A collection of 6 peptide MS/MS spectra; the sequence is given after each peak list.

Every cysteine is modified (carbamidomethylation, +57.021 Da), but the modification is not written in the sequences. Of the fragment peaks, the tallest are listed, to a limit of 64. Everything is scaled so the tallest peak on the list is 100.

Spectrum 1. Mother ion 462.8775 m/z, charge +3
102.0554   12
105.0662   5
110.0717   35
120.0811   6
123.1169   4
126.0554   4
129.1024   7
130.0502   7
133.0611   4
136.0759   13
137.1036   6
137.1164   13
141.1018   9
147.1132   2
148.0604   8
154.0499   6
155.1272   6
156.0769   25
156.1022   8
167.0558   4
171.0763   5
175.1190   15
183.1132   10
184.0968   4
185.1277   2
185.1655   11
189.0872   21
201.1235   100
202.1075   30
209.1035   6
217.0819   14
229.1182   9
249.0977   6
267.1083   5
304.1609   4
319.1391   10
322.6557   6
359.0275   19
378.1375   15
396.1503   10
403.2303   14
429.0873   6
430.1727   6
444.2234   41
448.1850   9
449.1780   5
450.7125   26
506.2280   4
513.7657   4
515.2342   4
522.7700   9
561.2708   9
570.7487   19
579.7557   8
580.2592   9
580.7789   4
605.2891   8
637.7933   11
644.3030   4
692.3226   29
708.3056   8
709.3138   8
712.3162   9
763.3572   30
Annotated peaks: 102.0554 (imm E) | 110.0717 (imm H) | 175.1190 (y1) | 201.1235 (a2) | 229.1182 (b2) | 304.1609 (y2) | 396.1503 (internal EEH) | 403.2303 (y3) | 450.7125 (y8^2) | 506.2280 (y9-H2O^2) | 515.2342 (y9^2) | 570.7487 (y10-H2O^2) | 579.7557 (y10^2) | 580.2592 (y10^2+i) | 605.2891 (y5) | 692.3226 (y6) | 763.3572 (y7)
Suggested sequence: N[Deamidated]IEEHASSDVER, very strong, 99%
Formula: C55H87N17O25 | Intensity explained: 43% | Backbone bonds with an ion: 9 of 11

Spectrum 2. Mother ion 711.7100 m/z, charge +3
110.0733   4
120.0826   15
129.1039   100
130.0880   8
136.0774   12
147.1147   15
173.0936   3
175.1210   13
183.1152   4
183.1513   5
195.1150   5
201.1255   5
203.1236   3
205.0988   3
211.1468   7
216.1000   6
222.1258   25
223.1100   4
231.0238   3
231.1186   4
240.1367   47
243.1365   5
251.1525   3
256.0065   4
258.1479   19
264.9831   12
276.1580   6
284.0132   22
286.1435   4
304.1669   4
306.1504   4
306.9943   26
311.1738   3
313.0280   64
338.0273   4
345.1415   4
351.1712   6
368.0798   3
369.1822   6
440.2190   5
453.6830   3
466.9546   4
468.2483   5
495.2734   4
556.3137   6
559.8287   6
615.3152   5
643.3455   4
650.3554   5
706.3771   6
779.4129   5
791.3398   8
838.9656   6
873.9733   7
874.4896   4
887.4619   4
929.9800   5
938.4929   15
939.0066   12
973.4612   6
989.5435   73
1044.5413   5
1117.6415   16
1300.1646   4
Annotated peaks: 120.0826 (imm F) | 129.1039 (y1-H2O) | 130.0880 (y1-NH3) | 147.1147 (y1) | 240.1367 (b2-H2O) | 258.1479 (b2) | 276.1580 (y2) | 345.1415 (internal TEN) | 369.1822 (b3-H2O) | 440.2190 (b4-H2O) | 468.2483 (internal PLEQ) | 495.2734 (y8^2) | 615.3152 (internal PLEQF) | 650.3554 (y5) | 779.4129 (y13-NH3^2) | 873.9733 (y15^2) | 874.4896 (y7-H2O) | 929.9800 (y16-NH3^2) | 938.4929 (y16^2) | 989.5435 (y8) | 1117.6415 (y9)
Suggested sequence: EKEATENTIKPLEQFVEK, strong, 90%
Formula: C94H153N23O33 | Intensity explained: 52% | Backbone bonds with an ion: 7 of 17

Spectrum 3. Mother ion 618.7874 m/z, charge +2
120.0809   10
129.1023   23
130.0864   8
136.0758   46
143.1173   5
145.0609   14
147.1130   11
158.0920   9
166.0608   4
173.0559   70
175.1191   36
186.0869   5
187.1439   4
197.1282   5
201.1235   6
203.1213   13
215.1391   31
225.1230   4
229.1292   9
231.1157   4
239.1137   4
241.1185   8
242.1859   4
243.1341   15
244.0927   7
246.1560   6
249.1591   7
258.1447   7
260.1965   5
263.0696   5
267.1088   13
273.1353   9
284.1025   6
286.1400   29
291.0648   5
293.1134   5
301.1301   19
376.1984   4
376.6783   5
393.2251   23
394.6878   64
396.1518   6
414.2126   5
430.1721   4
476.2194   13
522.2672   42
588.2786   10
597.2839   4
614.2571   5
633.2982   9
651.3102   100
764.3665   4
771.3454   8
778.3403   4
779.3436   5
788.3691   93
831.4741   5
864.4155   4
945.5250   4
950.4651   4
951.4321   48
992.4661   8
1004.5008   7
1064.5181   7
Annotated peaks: 120.0809 (imm F) | 136.0758 (imm Y) | 145.0609 (a1) | 158.0920 (y1-NH3) | 173.0559 (b1) | 175.1191 (y1) | 229.1292 (y2-NH3) | 239.1137 (internal HE-CO) | 246.1560 (y2) | 258.1447 (a2) | 267.1088 (internal HE) | 273.1353 (internal YH-CO) | 286.1400 (b2) | 301.1301 (internal YH) | 376.1984 (y3-NH3) | 393.2251 (y3) | 394.6878 (y6^2) | 396.1518 (internal HEE) | 414.2126 (internal LYH) | 430.1721 (internal YHE) | 476.2194 (y7^2) | 522.2672 (y4) | 633.2982 (y5-H2O) | 651.3102 (y5) | 771.3454 (y6-NH3) | 788.3691 (y6) | 951.4321 (y7) | 1064.5181 (y8)
Suggested sequence: [Carbamyl]-ELYHEEFAR, very strong, 99%
Formula: C55H77N15O18 | Intensity explained: 73% | Backbone bonds with an ion: 8 of 8

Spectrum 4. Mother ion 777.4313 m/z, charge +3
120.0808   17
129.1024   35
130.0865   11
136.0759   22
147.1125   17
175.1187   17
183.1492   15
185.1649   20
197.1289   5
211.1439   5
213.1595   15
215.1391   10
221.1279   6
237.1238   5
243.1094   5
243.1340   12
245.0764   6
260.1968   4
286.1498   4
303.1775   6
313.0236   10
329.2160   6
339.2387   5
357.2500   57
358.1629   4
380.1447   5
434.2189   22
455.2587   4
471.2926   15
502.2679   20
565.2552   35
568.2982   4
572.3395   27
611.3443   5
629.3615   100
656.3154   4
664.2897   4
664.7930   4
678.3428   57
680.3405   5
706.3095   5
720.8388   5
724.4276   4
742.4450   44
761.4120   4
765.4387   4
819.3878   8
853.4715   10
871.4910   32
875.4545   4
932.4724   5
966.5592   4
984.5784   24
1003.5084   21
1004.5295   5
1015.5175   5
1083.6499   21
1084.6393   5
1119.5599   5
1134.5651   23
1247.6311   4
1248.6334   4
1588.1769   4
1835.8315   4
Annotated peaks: 120.0808 (imm F) | 129.1024 (y1-H2O) | 130.0865 (y1-NH3) | 147.1125 (y1) | 185.1649 (internal IV-CO) | 211.1439 (b2-NH3) | 213.1595 (internal IV) | 215.1391 (internal IE-CO) | 243.1094 (internal NQ) | 243.1340 (internal IE) | 260.1968 (y2) | 329.2160 (b3) | 339.2387 (y3-H2O) | 357.2500 (y3) | 471.2926 (y4) | 502.2679 (b9^2) | 572.3395 (y5) | 611.3443 (y6-H2O) | 629.3615 (y6) | 724.4276 (y7-H2O) | 742.4450 (y7) | 761.4120 (b7) | 853.4715 (y8-H2O) | 871.4910 (y8) | 875.4545 (b8) | 966.5592 (y9-H2O) | 984.5784 (y9) | 1003.5084 (b9) | 1083.6499 (y10) | 1134.5651 (b10) | 1247.6311 (b11) | 1248.6334 (b11+i)
Suggested sequence: KVTFN[Deamidated]GLNQMIVIELGTNPLK, very strong, 98%
Formula: C105H176N26O31S | Intensity explained: 66% | Backbone bonds with an ion: 15 of 20

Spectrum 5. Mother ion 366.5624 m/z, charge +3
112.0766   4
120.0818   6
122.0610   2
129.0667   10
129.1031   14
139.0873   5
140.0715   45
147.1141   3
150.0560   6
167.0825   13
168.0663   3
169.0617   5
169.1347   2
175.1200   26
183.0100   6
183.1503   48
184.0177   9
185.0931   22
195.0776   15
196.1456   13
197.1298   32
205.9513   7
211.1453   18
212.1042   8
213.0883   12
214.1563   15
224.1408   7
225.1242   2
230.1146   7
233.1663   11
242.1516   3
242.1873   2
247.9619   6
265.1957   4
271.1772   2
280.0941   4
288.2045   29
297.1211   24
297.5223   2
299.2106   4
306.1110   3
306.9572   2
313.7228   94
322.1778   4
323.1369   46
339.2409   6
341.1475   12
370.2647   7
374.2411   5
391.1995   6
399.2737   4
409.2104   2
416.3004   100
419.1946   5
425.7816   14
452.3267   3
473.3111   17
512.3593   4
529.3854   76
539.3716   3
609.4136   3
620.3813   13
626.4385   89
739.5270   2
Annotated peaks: 175.1200 (y1) | 183.1503 (internal IP-CO) | 211.1453 (internal IP) | 212.1042 (internal TQ-H2O) | 213.0883 (b2-H2O) | 214.1563 (internal QI-CO) | 230.1146 (internal TQ) | 242.1516 (internal QI) | 242.1873 (internal LK) | 265.1957 (y4^2) | 271.1772 (y2-NH3) | 288.2045 (y2) | 313.7228 (y5^2) | 339.2409 (internal PLK) | 341.1475 (b3-H2O) | 370.2647 (y6^2) | 399.2737 (y3-NH3) | 416.3004 (y3) | 425.7816 (y7-NH3^2) | 452.3267 (internal IPLK) | 512.3593 (y4-NH3) | 529.3854 (y4) | 609.4136 (y5-NH3) | 626.4385 (y5) | 739.5270 (y6)
Suggested sequence: ETQIPLKLR, very strong, 99%
Formula: C49H88N14O14 | Intensity explained: 60% | Backbone bonds with an ion: 6 of 8

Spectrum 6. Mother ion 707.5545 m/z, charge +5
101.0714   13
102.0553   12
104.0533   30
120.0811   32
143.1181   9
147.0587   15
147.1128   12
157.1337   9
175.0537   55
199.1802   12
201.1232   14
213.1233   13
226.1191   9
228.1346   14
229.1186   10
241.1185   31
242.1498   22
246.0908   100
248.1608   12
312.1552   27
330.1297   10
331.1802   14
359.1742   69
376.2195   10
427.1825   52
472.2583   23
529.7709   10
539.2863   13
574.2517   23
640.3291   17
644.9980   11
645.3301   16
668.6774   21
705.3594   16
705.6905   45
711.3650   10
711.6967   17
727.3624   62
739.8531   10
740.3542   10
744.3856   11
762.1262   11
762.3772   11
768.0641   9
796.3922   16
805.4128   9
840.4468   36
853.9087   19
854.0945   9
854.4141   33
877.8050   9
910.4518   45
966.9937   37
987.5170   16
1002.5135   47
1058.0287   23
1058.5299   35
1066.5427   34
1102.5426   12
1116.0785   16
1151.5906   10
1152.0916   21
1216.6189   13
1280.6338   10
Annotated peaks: 101.0714 (imm Q) | 102.0553 (imm E) | 104.0533 (imm M) | 147.0587 (a1) | 175.0537 (b1) | 201.1232 (internal VE-CO) | 228.1346 (internal VQ) | 229.1186 (internal VE) | 242.1498 (internal IQ) | 246.0908 (b2) | 330.1297 (internal EEA) | 331.1802 (a3) | 359.1742 (b3) | 472.2583 (b4) | 644.9980 (y16^3) | 645.3301 (y16^3+i) | 668.6774 (y17^3) | 711.3650 (y18^3) | 711.6967 (y18^3+i) | 739.8531 (y12^2) | 740.3542 (y12^2+i) | 744.3856 (y19^3) | 768.0641 (y20^3) | 796.3922 (y13^2) | 805.4128 (y6) | 853.9087 (y14^2) | 854.0945 (y22^3) | 854.4141 (y14^2+i) | 910.4518 (y15^2) | 966.9937 (y16^2) | 1002.5135 (y17^2) | 1058.0287 (y18-NH3^2) | 1058.5299 (y18-NH3^2+i) | 1066.5427 (y18^2) | 1116.0785 (y19^2) | 1151.5906 (y20^2) | 1152.0916 (y20^2+i) | 1280.6338 (y22^2)
Suggested sequence: [Carbamyl]-MALIQMGSVEEAVQALIDLHNHDLGENHHLR, very strong, 99%
Formula: C150H241N47O48S2 | Intensity explained: 63% | Backbone bonds with an ion: 15 of 30

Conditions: Sample species: Homo sapiens. Digested with trypsin. The data were collected using HCD fragmentation.